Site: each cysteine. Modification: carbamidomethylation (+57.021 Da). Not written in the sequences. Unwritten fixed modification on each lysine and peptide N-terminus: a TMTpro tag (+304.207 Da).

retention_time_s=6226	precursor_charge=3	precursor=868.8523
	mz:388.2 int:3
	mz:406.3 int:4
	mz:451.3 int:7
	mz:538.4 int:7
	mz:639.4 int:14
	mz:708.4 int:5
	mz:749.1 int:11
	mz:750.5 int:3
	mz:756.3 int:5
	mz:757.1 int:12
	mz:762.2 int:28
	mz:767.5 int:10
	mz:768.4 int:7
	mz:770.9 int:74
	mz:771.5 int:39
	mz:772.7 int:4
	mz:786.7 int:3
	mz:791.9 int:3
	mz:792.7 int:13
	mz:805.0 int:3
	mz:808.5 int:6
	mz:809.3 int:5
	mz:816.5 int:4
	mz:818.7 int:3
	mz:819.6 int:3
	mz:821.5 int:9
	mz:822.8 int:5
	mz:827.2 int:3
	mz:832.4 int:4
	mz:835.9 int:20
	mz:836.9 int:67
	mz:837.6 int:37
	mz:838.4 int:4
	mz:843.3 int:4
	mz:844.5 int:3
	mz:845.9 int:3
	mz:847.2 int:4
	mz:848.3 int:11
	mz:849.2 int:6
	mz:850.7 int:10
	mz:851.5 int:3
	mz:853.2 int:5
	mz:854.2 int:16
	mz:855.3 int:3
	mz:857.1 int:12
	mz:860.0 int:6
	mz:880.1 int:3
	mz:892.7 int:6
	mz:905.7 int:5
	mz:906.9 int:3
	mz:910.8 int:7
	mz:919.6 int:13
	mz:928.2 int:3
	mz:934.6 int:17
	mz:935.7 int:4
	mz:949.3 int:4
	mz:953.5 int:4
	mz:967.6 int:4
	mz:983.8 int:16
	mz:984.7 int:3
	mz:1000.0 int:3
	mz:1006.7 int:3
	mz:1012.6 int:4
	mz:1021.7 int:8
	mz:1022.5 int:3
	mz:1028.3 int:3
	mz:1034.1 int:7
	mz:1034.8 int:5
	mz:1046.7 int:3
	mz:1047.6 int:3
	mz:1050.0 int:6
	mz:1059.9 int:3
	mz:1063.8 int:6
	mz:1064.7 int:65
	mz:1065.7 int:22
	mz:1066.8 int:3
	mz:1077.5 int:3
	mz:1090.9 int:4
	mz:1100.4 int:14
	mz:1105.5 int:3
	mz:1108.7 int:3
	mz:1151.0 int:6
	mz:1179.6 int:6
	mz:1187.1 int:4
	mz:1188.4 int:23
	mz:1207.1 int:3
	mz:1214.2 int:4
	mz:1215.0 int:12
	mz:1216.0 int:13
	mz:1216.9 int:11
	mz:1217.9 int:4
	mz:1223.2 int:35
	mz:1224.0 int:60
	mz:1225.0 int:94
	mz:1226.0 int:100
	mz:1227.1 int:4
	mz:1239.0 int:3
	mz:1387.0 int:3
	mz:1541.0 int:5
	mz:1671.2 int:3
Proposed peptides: {"TTSNLLSSKPSLQTSK": "99%"}
Formula: C95[13C]21H201N23[15N]6O36 | Calculated mass: 2603.5316 Da | Intensity explained: 35% | Residues whose order the peaks leave open: T2-N4, S11-L12
Explained peaks:
770.9,b9^2
1064.7,y7
762.2,b9-18^2
1065.7,y7 M+1
835.9,y10^2
934.6,b6
983.8,b13^2
854.2,b11-18^2
1100.4,y15^2
639.4,y3
919.6,b12^2
792.7,y9^2
749.1,y8^2
767.5,y4
821.5,b5
1021.7,b7
451.3,y1
538.4,y2
768.4,y4 M+1
892.7,y11^2
1541.0,b9
708.4,b4
935.7,b6 M+1
406.3,b1
949.3,y12^2
967.6,y6
1046.7,y7-18
1108.7,b8
1022.5,b7 M+1
1671.2,y10

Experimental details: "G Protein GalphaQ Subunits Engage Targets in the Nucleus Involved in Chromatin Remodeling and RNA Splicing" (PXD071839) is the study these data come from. Sample species: Homo sapiens. The sample: strain: HEK293A; material: cells; extract: streptavidin pulldown of biotinylated proteins; multiplexed conditions: Galphaq(Q209L)-TurboID, Galphaq(wild type)-TurboID, TurboID-CaaX control. The protease here was trypsin. Spectra from Orbitrap Fusion, fragmentation method CID. MS2 resolution: low (0.5 m/z tolerance).